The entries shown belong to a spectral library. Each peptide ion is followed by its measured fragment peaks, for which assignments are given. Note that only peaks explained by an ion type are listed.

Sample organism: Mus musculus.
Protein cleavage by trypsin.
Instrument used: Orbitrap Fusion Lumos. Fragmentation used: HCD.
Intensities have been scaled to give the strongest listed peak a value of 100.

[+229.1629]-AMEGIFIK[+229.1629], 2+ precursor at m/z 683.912
120.081	9	imm F
230.170	100	cleaved tag
273.213	23	a1
301.207	45	b1
318.112	4	internal-MEG
318.181	4	internal-GIF
376.276	68	y1
404.253	10	a2
432.248	24	b2
489.360	31	y2
533.296	14	a3
561.291	40	b3
618.312	65	b4
636.429	53	y3
674.908	7	precursor-18(2+)
703.401	36	a5
731.396	78	b5
749.513	11	y4
806.534	39	y5
850.470	15	a6
878.465	71	b6
917.567	5	y6-18
935.577	20	y6
963.553	5	a7
991.549	29	b7
1066.617	26	y7
Match confidence: very strong, 99%

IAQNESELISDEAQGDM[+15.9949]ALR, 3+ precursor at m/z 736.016
175.119	38	y1
185.128	11	b2
288.203	13	y2
313.187	9	b3
330.166	14	internal-SEL
332.109	17	internal-SDE
359.240	18	y3
372.151	10	internal-QNE
394.690	11	y7-18(2+)
442.277	58	y4-64
443.188	16	internal-AQNE
460.168	14	internal-NESE
506.275	24	y4
556.273	12	b5
557.305	14	y5-64
614.326	100	y6-64
621.302	15	y5
678.324	65	y6
742.384	70	y7-64
754.336	19	b7-18
755.321	21	b7-17
772.347	44	b7
789.356	10	y7-17
806.382	35	y7
813.421	72	y8-64
867.420	8	b8-18
868.404	16	b8-17
877.419	27	y8
885.431	22	b8
942.464	31	y9-64
1006.461	13	y9
1057.491	31	y10-64
1121.487	11	y10
1144.523	75	y11-64
1208.520	27	y11
1257.607	13	y12-64
Match confidence: very strong, 99%

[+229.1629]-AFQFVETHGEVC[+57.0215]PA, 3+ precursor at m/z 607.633
120.081	11	imm F
133.043	12	imm C(cam)
187.108	100	y2
195.088	10	internal-HG
211.119	3	internal-TH-28
230.170	10	cleaved tag
239.114	5	internal-TH
273.213	3	a1
296.135	7	internal-THG
301.208	8	b1
306.120	4	internal-HGE-18
324.130	10	internal-HGE
329.128	4	y3-18
347.139	6	y3
423.200	3	internal-FQF
425.178	9	internal-ETHG
448.276	10	b2
548.340	3	a3
576.335	35	b3
586.314	14	b8-18(2+)
595.314	17	b8(2+)
614.820	5	b9-18(2+)
623.825	50	b9(2+)
679.341	6	b10-18(2+)
688.346	79	b10(2+)
695.408	8	a4
723.403	51	b4
737.881	13	b11(2+)
794.475	5	a5
822.471	33	b5
923.518	7	a6
951.513	63	b6
1024.566	7	a7
1034.550	20	b7-18
1052.561	63	b7
Match confidence: very strong, 99%